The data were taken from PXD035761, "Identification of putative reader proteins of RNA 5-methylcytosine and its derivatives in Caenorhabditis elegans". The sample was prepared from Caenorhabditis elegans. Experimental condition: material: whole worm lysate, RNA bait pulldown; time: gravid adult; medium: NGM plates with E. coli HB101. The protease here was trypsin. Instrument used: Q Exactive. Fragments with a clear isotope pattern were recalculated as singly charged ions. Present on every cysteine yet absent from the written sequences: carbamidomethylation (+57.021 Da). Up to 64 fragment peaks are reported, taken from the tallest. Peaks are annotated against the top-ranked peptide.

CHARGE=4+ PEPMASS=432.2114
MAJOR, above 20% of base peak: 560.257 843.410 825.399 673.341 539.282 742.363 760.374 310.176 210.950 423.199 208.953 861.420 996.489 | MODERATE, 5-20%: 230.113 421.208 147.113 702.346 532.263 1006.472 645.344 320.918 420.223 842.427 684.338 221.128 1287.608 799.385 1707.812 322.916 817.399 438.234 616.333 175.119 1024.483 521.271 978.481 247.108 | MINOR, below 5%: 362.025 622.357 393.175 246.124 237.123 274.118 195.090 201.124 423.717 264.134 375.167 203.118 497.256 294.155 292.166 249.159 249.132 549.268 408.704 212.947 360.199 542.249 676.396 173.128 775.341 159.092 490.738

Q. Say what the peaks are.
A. 560.257 b5, 843.410 b8-H2O, 673.341 b6, 539.282 y4, 742.363 b7-H2O, 760.374 b7, 310.176 y2, 423.199 b4, 861.420 b8, 996.489 a9, 230.113 int. TQ, 421.208 y3-NH3, 147.113 y1, 702.346 y5, 532.263 a5, 1006.472 b9-H2O, 645.344 a6, 420.223 y3-H2O, 684.338 y5-H2O, 438.234 y3, 1024.483 b9, 521.271 y4-H2O, 393.175 int. YTQ, 195.090 b2, 201.124 int. LS, 375.167 int. YTQ-H2O, 294.155 b3, 292.166 y2-H2O, 542.249 b5-H2O, 173.128 int. LS-CO

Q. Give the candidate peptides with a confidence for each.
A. HGVEHLSTYYTQYK
Posterior probability: 99%